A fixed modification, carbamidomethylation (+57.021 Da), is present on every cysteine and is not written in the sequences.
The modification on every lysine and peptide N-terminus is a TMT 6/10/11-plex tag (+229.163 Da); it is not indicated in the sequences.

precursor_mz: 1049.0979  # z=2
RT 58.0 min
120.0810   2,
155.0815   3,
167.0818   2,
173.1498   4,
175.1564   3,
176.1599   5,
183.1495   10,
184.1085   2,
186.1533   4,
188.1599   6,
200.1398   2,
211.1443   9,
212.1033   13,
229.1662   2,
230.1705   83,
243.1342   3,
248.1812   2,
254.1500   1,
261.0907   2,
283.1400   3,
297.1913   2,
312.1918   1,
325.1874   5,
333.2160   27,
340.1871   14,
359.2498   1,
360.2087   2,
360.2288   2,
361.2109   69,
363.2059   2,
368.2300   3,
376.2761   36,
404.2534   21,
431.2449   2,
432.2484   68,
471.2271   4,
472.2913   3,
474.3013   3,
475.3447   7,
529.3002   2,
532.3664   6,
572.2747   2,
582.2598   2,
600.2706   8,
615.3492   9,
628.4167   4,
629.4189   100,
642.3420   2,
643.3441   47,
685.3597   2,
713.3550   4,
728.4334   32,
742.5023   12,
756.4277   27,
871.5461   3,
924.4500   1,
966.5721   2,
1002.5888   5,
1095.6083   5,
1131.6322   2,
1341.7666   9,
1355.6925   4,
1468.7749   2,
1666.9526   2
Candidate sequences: {"MAPNIPLEMELPGVK": "confident, 99%"}
PTMs: only the fixed ones
Chemical formula: C89[13C]8H163N19[15N]2O25S2
Error: +1.6 ppm
Matched intensity: 91%
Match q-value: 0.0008
Neutral mass: 2096.181 Da
Explained peaks: y1 +K = 376.2761, y2 +V = 475.3447, y3 +G = 532.3664, y4 +P = 629.4189, y5 +L = 742.5023, y6 +E = 871.5461, y7 +M = 1002.5888, y8 +E = 1131.6322, y10 +PL = 1341.7666, b1 +M = 361.2109, b2 +A = 432.2484, b3 +P = 529.3002, b4 +N = 643.3441, b5 +I = 756.4277, b7 +PL = 966.5721, b8 +E = 1095.6083, b10 +ME = 1355.6925, b11 +L = 1468.7749, y1-17 = 359.2498, a1 = 333.2160, a2 = 404.2534, a4 = 615.3492, a5 = 728.4334, int PG = 155.0815, int IP-28 = 183.1495, int PN-28 = 184.1085, int IP = 211.1443, int PN = 212.1033, int LE = 243.1342, int PGV = 254.1500, int EM = 261.0907, int APN = 283.1400, int PNI = 325.1874, int PLE = 340.1871, int PLEM = 471.2271, int PLEME = 600.2706, int PLEMEL = 713.3550, cleaved tag = 230.1705

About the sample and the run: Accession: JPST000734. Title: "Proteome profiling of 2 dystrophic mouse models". The sample was sourced from Mus musculus. Recorded for this sample: strain: C57BL/6 background; material: tibialis anterior muscle; health: mixed: healthy and Duchenne muscular dystrophy models; time: 16 weeks of age; multiplexed genotypes: wild type, mdx, mdx52 (3 mice each); fraction: IEF fraction 59. Proteins were cut into peptides with trypsin. Fragmentation: HCD; instrument: Q Exactive.